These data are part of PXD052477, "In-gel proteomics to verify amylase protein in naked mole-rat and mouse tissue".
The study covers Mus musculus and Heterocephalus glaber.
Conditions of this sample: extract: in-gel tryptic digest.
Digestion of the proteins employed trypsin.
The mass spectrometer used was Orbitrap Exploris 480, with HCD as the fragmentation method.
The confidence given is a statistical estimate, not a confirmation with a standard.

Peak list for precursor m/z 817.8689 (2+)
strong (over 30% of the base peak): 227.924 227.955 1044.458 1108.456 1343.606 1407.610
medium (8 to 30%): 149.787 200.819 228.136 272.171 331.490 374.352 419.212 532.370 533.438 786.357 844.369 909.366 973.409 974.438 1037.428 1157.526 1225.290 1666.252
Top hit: VQGELAESNC[Carbamidomethyl]GAM[Oxidation]PR 0.85
Mods: carbamidomethylation on C10 and oxidation on M13; Chemical formula: C64H107N21O25S2; Mass error: +2.7 ppm; Share of listed intensity explained: 37%; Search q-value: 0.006; Stretches of unproven order: V1-Q2, G3-L5, E7-A12, P14-R15
Fragment assignments: 1108.456 (y10+); 1044.458 (y10-CH4SO+); 1343.606 (y13-CH4SO+); 1407.610 (y13+); 228.136 (b2+); 1037.428 (y9+); 272.171 (y2+); 419.212 (y3+)